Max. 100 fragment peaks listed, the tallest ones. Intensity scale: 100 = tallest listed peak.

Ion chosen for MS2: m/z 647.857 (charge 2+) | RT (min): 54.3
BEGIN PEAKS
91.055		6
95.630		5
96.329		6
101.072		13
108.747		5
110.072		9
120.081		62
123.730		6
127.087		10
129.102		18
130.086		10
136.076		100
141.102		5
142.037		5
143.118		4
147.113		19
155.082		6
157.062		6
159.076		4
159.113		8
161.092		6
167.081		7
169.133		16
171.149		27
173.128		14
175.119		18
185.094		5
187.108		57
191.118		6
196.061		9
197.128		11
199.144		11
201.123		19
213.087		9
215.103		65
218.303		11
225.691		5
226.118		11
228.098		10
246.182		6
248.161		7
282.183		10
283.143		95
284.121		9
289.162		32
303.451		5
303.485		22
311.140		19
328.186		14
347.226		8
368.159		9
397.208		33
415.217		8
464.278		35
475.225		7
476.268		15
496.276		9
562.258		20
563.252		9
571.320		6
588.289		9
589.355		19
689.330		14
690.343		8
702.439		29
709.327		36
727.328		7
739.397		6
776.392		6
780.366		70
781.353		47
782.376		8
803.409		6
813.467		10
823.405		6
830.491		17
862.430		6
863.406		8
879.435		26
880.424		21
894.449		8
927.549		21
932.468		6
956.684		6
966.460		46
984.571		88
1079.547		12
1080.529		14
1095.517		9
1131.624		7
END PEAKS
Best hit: YFGPQLLETVK
Match confidence: confident, 99%
Modifications: none
Formula: C62H95N13O17
Explained intensity: 39%
Bond coverage: 10 of 10
Protein: DNA-directed RNA polymerase II subunit RPB7 (Polr2G, Q9VFB5)
Residues: 17-27
Species: Drosophila melanogaster
Neutral mass: 1293.699 Da
Order not shown by the fragments: none
Peak assignments:
m/z 101.072: imm(Q)
m/z 120.081: imm(F)
m/z 129.102: y1-H2O+
m/z 130.086: y1-NH3+
m/z 136.076: imm(Y)
m/z 147.113: y1+
m/z 246.182: y2+
m/z 283.143: a2+
m/z 311.140: b2+
m/z 347.226: y3+
m/z 368.159: b3+
m/z 464.278: y8++
m/z 476.268: y4+
m/z 589.355: y5+
m/z 689.330: b6-NH3+
m/z 702.439: y6+
m/z 813.467: y7-NH3+
m/z 830.491: y7+
m/z 927.549: y8+
m/z 984.571: y9+
m/z 1131.624: y10+
Likely also present: DVLSVAFSADNR (2+), giving y1+ 175.119, b2+ 215.103, y2+ 289.162, b3+ 328.186, b4+ 415.217, y4+ 475.225, y5+ 562.258, y6+ 709.327, y7+ 780.366, y8+ 879.435, y9+ 966.460, y10+ 1079.547

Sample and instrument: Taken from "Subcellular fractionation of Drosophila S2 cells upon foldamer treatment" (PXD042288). Organism of origin: Drosophila melanogaster. The study examines how synthetic foldamers that mimic double-stranded DNA affect the chromatin-bound proteome, with a focus on interference with the origin recognition complex. Drosophila cells were grown with 10 µM foldamer or without foldamer for 48 h, then separated into subcellular fractions for proteomic comparison. Sample conditions: material: cultured cells; medium: Schneider's Drosophila medium; time: 48 h. The digestion used trypsin. Tandem mass spectra were obtained on Q Exactive HF by means of HCD fragmentation.